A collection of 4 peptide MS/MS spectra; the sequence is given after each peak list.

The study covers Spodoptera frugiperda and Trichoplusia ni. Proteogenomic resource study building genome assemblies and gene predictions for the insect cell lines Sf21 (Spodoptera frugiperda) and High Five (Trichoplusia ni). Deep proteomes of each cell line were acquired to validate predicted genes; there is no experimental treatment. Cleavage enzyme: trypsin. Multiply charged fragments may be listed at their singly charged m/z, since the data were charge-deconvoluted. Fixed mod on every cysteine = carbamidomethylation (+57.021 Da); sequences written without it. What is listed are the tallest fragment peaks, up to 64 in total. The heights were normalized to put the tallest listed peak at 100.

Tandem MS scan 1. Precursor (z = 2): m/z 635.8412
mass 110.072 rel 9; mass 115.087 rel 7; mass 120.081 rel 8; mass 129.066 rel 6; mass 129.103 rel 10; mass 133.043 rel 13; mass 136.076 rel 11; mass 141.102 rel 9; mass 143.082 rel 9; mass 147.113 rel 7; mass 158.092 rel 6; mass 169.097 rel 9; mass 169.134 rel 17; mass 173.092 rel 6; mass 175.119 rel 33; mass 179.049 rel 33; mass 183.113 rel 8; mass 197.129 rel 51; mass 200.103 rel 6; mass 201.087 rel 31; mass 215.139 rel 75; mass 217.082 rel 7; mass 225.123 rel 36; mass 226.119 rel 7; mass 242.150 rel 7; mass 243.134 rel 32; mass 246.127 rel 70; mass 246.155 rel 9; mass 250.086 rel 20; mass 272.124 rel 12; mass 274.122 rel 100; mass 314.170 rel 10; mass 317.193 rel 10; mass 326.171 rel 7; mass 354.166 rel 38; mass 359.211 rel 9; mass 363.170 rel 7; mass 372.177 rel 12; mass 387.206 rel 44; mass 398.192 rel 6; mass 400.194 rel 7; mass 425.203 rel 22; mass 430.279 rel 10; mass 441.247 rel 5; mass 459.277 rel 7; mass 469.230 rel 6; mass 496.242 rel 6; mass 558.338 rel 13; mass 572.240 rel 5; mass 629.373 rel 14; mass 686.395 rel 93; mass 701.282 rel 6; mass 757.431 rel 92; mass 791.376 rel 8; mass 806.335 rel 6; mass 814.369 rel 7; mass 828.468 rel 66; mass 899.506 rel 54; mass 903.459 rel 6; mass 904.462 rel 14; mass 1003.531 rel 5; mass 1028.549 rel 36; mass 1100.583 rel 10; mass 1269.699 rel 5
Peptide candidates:
#1 ELEAAAGAQLAAR: secure, 99%
Order not fixed by the main ion series: E1-L2
What each peak is:
mass 110.072 rel 9 annotation unassigned; mass 115.087 rel 7 annotation AA-CO internal; mass 120.081 rel 8 annotation unassigned; mass 129.066 rel 6 annotation AG internal; mass 129.103 rel 10 annotation unassigned; mass 133.043 rel 13 annotation unassigned; mass 136.076 rel 11 annotation unassigned; mass 141.102 rel 9 annotation unassigned; mass 143.082 rel 9 annotation AA internal; mass 147.113 rel 7 annotation unassigned; mass 158.092 rel 6 annotation y1-NH3; mass 169.097 rel 9 annotation unassigned; mass 169.134 rel 17 annotation unassigned; mass 173.092 rel 6 annotation EA-CO internal; mass 175.119 rel 33 annotation y1; mass 179.049 rel 33 annotation unassigned; mass 183.113 rel 8 annotation unassigned; mass 197.129 rel 51 annotation unassigned; mass 200.103 rel 6 annotation AQ internal; mass 201.087 rel 31 annotation EA internal; mass 215.139 rel 75 annotation a2; mass 217.082 rel 7 annotation unassigned; mass 225.123 rel 36 annotation b2-H2O; mass 226.119 rel 7 annotation unassigned; mass 242.150 rel 7 annotation QL internal; mass 243.134 rel 32 annotation b2; mass 246.127 rel 70 annotation unassigned; mass 246.155 rel 9 annotation y2; mass 250.086 rel 20 annotation unassigned; mass 272.124 rel 12 annotation EAA internal; mass 274.122 rel 100 annotation unassigned; mass 314.170 rel 10 annotation LEA internal; mass 317.193 rel 10 annotation y3; mass 326.171 rel 7 annotation unassigned; mass 354.166 rel 38 annotation b3-H2O; mass 359.211 rel 9 annotation unassigned; mass 363.170 rel 7 annotation unassigned; mass 372.177 rel 12 annotation b3; mass 387.206 rel 44 annotation unassigned; mass 398.192 rel 6 annotation unassigned; mass 400.194 rel 7 annotation unassigned; mass 425.203 rel 22 annotation b4-H2O; mass 430.279 rel 10 annotation y4; mass 441.247 rel 5 annotation unassigned; mass 459.277 rel 7 annotation unassigned; mass 469.230 rel 6 annotation unassigned; mass 496.242 rel 6 annotation b5-H2O; mass 558.338 rel 13 annotation y5; mass 572.240 rel 5 annotation unassigned; mass 629.373 rel 14 annotation y6; mass 686.395 rel 93 annotation y7; mass 701.282 rel 6 annotation unassigned; mass 757.431 rel 92 annotation y8; mass 791.376 rel 8 annotation unassigned; mass 806.335 rel 6 annotation unassigned; mass 814.369 rel 7 annotation unassigned; mass 828.468 rel 66 annotation y9; mass 899.506 rel 54 annotation y10; mass 903.459 rel 6 annotation unassigned; mass 904.462 rel 14 annotation unassigned; mass 1003.531 rel 5 annotation unassigned; mass 1028.549 rel 36 annotation y11; mass 1100.583 rel 10 annotation unassigned; mass 1269.699 rel 5 annotation unassigned

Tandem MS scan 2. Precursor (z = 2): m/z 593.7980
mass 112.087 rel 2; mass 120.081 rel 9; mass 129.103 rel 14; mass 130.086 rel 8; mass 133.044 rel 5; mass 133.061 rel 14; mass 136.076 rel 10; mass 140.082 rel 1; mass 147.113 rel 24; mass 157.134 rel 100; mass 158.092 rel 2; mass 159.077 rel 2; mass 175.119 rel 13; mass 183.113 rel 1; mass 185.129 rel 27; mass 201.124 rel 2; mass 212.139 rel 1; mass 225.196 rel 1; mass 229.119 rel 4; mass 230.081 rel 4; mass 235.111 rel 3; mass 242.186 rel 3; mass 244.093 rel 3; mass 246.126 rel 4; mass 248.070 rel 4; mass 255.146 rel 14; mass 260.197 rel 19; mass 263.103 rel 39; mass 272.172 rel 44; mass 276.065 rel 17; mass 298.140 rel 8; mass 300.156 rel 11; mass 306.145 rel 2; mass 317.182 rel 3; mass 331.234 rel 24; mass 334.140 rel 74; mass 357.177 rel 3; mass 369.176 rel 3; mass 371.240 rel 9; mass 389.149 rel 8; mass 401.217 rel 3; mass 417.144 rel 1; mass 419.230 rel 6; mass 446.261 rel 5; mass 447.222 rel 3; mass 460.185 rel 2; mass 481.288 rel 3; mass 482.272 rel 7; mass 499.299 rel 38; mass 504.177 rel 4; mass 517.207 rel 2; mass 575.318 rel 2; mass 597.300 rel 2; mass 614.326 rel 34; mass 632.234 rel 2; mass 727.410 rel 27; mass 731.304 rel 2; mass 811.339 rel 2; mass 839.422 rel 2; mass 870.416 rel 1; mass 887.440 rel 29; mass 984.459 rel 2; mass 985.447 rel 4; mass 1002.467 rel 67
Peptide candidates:
#1 AIDCLDQVPR: secure, 99%
Order not fixed by the main ion series: A1-I2
What each peak is:
mass 112.087 rel 2 annotation R-NH3 immonium; mass 120.081 rel 9 annotation unassigned; mass 129.103 rel 14 annotation unassigned; mass 130.086 rel 8 annotation unassigned; mass 133.044 rel 5 annotation C(cam) immonium; mass 133.061 rel 14 annotation unassigned; mass 136.076 rel 10 annotation unassigned; mass 140.082 rel 1 annotation unassigned; mass 147.113 rel 24 annotation unassigned; mass 157.134 rel 100 annotation a2; mass 158.092 rel 2 annotation y1-NH3; mass 159.077 rel 2 annotation unassigned; mass 175.119 rel 13 annotation y1; mass 183.113 rel 1 annotation unassigned; mass 185.129 rel 27 annotation b2; mass 201.124 rel 2 annotation ID-CO internal; mass 212.139 rel 1 annotation unassigned; mass 225.196 rel 1 annotation unassigned; mass 229.119 rel 4 annotation ID internal; mass 230.081 rel 4 annotation unassigned; mass 235.111 rel 3 annotation unassigned; mass 242.186 rel 3 annotation unassigned; mass 244.093 rel 3 annotation DQ internal; mass 246.126 rel 4 annotation unassigned; mass 248.070 rel 4 annotation DC-CO internal; mass 255.146 rel 14 annotation y2-NH3; mass 260.197 rel 19 annotation unassigned; mass 263.103 rel 39 annotation unassigned; mass 272.172 rel 44 annotation y2; mass 276.065 rel 17 annotation DC internal; mass 298.140 rel 8 annotation unassigned; mass 300.156 rel 11 annotation b3; mass 306.145 rel 2 annotation unassigned; mass 317.182 rel 3 annotation unassigned; mass 331.234 rel 24 annotation unassigned; mass 334.140 rel 74 annotation unassigned; mass 357.177 rel 3 annotation LDQ internal; mass 369.176 rel 3 annotation unassigned; mass 371.240 rel 9 annotation y3; mass 389.149 rel 8 annotation IDC internal; mass 401.217 rel 3 annotation unassigned; mass 417.144 rel 1 annotation unassigned; mass 419.230 rel 6 annotation unassigned; mass 446.261 rel 5 annotation unassigned; mass 447.222 rel 3 annotation unassigned; mass 460.185 rel 2 annotation b4; mass 481.288 rel 3 annotation y4-H2O; mass 482.272 rel 7 annotation y4-NH3; mass 499.299 rel 38 annotation y4; mass 504.177 rel 4 annotation DCLD internal; mass 517.207 rel 2 annotation CLDQ internal; mass 575.318 rel 2 annotation unassigned; mass 597.300 rel 2 annotation y5-NH3; mass 614.326 rel 34 annotation y5; mass 632.234 rel 2 annotation unassigned; mass 727.410 rel 27 annotation y6; mass 731.304 rel 2 annotation unassigned; mass 811.339 rel 2 annotation unassigned; mass 839.422 rel 2 annotation unassigned; mass 870.416 rel 1 annotation y7-NH3; mass 887.440 rel 29 annotation y7; mass 984.459 rel 2 annotation y8-H2O; mass 985.447 rel 4 annotation y8-NH3; mass 1002.467 rel 67 annotation y8

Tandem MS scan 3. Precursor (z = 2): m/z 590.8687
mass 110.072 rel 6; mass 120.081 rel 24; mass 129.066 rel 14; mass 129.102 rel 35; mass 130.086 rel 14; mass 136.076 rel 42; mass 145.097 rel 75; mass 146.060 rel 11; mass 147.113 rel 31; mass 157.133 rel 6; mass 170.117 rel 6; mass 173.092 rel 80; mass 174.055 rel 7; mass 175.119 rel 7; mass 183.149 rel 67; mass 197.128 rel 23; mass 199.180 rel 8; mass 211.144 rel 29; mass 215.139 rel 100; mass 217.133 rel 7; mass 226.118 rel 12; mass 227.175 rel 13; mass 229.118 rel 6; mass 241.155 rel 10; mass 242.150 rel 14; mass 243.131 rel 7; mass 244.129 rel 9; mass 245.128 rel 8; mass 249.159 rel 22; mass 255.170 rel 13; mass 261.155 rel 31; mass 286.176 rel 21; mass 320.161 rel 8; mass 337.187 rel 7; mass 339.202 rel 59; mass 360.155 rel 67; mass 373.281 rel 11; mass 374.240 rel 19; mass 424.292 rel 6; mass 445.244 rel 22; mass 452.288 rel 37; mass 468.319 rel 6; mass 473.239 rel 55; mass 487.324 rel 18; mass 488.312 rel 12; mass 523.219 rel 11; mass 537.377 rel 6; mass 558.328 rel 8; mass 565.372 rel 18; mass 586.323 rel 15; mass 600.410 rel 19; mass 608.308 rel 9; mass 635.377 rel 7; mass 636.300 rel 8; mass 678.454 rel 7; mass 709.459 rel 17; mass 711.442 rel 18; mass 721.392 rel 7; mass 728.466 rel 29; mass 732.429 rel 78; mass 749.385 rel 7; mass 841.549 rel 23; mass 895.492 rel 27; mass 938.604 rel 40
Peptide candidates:
#1 EIPLQILLNK: secure, 99%
Order not fixed by the main ion series: E1-I2
What each peak is:
mass 110.072 rel 6 annotation unassigned; mass 120.081 rel 24 annotation unassigned; mass 129.066 rel 14 annotation unassigned; mass 129.102 rel 35 annotation y1-H2O; mass 130.086 rel 14 annotation y1-NH3; mass 136.076 rel 42 annotation unassigned; mass 145.097 rel 75 annotation unassigned; mass 146.060 rel 11 annotation unassigned; mass 147.113 rel 31 annotation y1; mass 157.133 rel 6 annotation unassigned; mass 170.117 rel 6 annotation unassigned; mass 173.092 rel 80 annotation unassigned; mass 174.055 rel 7 annotation unassigned; mass 175.119 rel 7 annotation unassigned; mass 183.149 rel 67 annotation unassigned; mass 197.128 rel 23 annotation unassigned; mass 199.180 rel 8 annotation unassigned; mass 211.144 rel 29 annotation unassigned; mass 215.139 rel 100 annotation a2; mass 217.133 rel 7 annotation unassigned; mass 226.118 rel 12 annotation unassigned; mass 227.175 rel 13 annotation unassigned; mass 229.118 rel 6 annotation unassigned; mass 241.155 rel 10 annotation unassigned; mass 242.150 rel 14 annotation unassigned; mass 243.131 rel 7 annotation b2; mass 244.129 rel 9 annotation y2-NH3; mass 245.128 rel 8 annotation unassigned; mass 249.159 rel 22 annotation unassigned; mass 255.170 rel 13 annotation unassigned; mass 261.155 rel 31 annotation y2; mass 286.176 rel 21 annotation unassigned; mass 320.161 rel 8 annotation unassigned; mass 337.187 rel 7 annotation unassigned; mass 339.202 rel 59 annotation PLQ internal; mass 360.155 rel 67 annotation unassigned; mass 373.281 rel 11 annotation unassigned; mass 374.240 rel 19 annotation y3; mass 424.292 rel 6 annotation unassigned; mass 445.244 rel 22 annotation unassigned; mass 452.288 rel 37 annotation IPLQ internal; mass 468.319 rel 6 annotation LQIL internal; mass 473.239 rel 55 annotation unassigned; mass 487.324 rel 18 annotation y4; mass 488.312 rel 12 annotation unassigned; mass 523.219 rel 11 annotation unassigned; mass 537.377 rel 6 annotation unassigned; mass 558.328 rel 8 annotation unassigned; mass 565.372 rel 18 annotation PLQIL internal; mass 586.323 rel 15 annotation unassigned; mass 600.410 rel 19 annotation y5; mass 608.308 rel 9 annotation unassigned; mass 635.377 rel 7 annotation unassigned; mass 636.300 rel 8 annotation unassigned; mass 678.454 rel 7 annotation PLQILL internal; mass 709.459 rel 17 annotation unassigned; mass 711.442 rel 18 annotation y6-NH3; mass 721.392 rel 7 annotation unassigned; mass 728.466 rel 29 annotation y6; mass 732.429 rel 78 annotation unassigned; mass 749.385 rel 7 annotation unassigned; mass 841.549 rel 23 annotation y7; mass 895.492 rel 27 annotation unassigned; mass 938.604 rel 40 annotation y8

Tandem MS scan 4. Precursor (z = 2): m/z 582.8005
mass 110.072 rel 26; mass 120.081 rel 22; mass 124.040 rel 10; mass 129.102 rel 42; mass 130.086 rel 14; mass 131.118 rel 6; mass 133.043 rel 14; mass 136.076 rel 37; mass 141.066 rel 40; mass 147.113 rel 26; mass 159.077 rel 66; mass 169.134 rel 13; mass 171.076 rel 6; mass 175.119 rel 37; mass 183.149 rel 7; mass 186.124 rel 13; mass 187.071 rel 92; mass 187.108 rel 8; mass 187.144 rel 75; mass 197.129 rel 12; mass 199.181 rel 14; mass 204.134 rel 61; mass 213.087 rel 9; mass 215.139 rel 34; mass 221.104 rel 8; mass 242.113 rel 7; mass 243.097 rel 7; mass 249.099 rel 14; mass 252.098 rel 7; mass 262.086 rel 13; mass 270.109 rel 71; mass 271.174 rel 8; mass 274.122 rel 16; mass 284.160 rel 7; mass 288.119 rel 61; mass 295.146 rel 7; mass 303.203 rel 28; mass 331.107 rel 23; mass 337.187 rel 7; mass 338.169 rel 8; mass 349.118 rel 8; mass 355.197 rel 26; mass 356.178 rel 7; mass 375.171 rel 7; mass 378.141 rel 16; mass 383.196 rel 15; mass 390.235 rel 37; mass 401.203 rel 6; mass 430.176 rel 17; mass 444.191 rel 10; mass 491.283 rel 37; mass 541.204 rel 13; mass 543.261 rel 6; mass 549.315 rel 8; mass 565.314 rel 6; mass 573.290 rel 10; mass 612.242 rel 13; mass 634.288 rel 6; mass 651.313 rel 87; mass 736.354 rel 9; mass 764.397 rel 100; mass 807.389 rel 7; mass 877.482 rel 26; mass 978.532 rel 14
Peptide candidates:
#1 GETLLCTSVGK: secure, 99%
Order not fixed by the main ion series: G1-E2
What each peak is:
mass 110.072 rel 26 annotation unassigned; mass 120.081 rel 22 annotation unassigned; mass 124.040 rel 10 annotation unassigned; mass 129.102 rel 42 annotation y1-H2O; mass 130.086 rel 14 annotation y1-NH3; mass 131.118 rel 6 annotation unassigned; mass 133.043 rel 14 annotation C(cam) immonium; mass 136.076 rel 37 annotation unassigned; mass 141.066 rel 40 annotation unassigned; mass 147.113 rel 26 annotation y1; mass 159.077 rel 66 annotation a2; mass 169.134 rel 13 annotation unassigned; mass 171.076 rel 6 annotation unassigned; mass 175.119 rel 37 annotation unassigned; mass 183.149 rel 7 annotation unassigned; mass 186.124 rel 13 annotation y2-H2O; mass 187.071 rel 92 annotation b2; mass 187.108 rel 8 annotation y2-NH3; mass 187.144 rel 75 annotation TL-CO internal; mass 197.129 rel 12 annotation TL-H2O internal; mass 199.181 rel 14 annotation unassigned; mass 204.134 rel 61 annotation y2; mass 213.087 rel 9 annotation unassigned; mass 215.139 rel 34 annotation TL internal; mass 221.104 rel 8 annotation unassigned; mass 242.113 rel 7 annotation unassigned; mass 243.097 rel 7 annotation unassigned; mass 249.099 rel 14 annotation unassigned; mass 252.098 rel 7 annotation unassigned; mass 262.086 rel 13 annotation CT internal; mass 270.109 rel 71 annotation b3-H2O; mass 271.174 rel 8 annotation unassigned; mass 274.122 rel 16 annotation LC internal; mass 284.160 rel 7 annotation unassigned; mass 288.119 rel 61 annotation b3; mass 295.146 rel 7 annotation unassigned; mass 303.203 rel 28 annotation y3; mass 331.107 rel 23 annotation CTS-H2O internal; mass 337.187 rel 7 annotation unassigned; mass 338.169 rel 8 annotation unassigned; mass 349.118 rel 8 annotation CTS internal; mass 355.197 rel 26 annotation unassigned; mass 356.178 rel 7 annotation unassigned; mass 375.171 rel 7 annotation LCT internal; mass 378.141 rel 16 annotation unassigned; mass 383.196 rel 15 annotation b4-H2O; mass 390.235 rel 37 annotation y4; mass 401.203 rel 6 annotation b4; mass 430.176 rel 17 annotation unassigned; mass 444.191 rel 10 annotation unassigned; mass 491.283 rel 37 annotation y5; mass 541.204 rel 13 annotation unassigned; mass 543.261 rel 6 annotation unassigned; mass 549.315 rel 8 annotation unassigned; mass 565.314 rel 6 annotation unassigned; mass 573.290 rel 10 annotation unassigned; mass 612.242 rel 13 annotation unassigned; mass 634.288 rel 6 annotation y6-NH3; mass 651.313 rel 87 annotation y6; mass 736.354 rel 9 annotation unassigned; mass 764.397 rel 100 annotation y7; mass 807.389 rel 7 annotation unassigned; mass 877.482 rel 26 annotation y8; mass 978.532 rel 14 annotation y9